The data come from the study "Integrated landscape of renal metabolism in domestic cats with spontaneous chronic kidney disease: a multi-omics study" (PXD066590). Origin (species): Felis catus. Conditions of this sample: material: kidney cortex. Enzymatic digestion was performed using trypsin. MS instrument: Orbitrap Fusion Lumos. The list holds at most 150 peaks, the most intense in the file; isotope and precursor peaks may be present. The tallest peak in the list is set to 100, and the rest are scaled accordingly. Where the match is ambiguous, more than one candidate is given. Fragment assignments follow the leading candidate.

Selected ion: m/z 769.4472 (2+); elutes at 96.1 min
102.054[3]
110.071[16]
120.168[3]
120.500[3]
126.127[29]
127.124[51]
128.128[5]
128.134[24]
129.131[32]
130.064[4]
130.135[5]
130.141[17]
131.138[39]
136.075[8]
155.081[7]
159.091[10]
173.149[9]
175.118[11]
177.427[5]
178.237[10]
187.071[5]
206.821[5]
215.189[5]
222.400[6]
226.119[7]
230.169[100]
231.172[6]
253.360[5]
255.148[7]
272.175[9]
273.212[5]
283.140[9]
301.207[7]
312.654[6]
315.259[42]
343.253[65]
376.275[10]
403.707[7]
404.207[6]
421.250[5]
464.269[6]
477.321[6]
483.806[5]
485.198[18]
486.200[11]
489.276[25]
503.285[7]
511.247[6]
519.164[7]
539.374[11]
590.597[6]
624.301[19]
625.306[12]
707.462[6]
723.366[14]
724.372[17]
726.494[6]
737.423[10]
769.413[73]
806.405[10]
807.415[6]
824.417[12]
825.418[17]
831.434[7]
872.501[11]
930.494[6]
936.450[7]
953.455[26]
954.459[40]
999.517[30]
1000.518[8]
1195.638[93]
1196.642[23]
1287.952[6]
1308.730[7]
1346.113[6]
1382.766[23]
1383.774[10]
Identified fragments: y1 at 175.118; y4 at 489.276; y7 at 831.434; y9 at 999.517; y11 at 1195.638; b1 at 343.253; b3 at 539.374; b5 at 707.462; a1 at 315.259; internal PAVQD at 511.247; whole tag at 230.169; tag reporter at 126.127; tag reporter at 127.124; tag reporter at 128.128; tag reporter at 128.134; tag reporter at 129.131; tag reporter at 130.135; tag reporter at 130.141; tag reporter at 131.138; whole tag M+1 at 231.172; y9 M+1 at 1000.518; y11 M+1 at 1196.642
Peptide call: (+229.16)-LPVPAVQDTVNR
Match probability: 90%
Mods: a TMT 6/10/11-plex tag on the N-terminus
Molecular formula: C65[13C]4H117N18[15N]O20
Calculated monoisotopic mass: 1536.8827 Da
Error: -1.8 ppm
Share of listed intensity explained: 52%
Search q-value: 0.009
Observed mass: 1536.880 Da
Residues the ladder does not order: P2-V3, P4-A5, V6-D8, T9-N11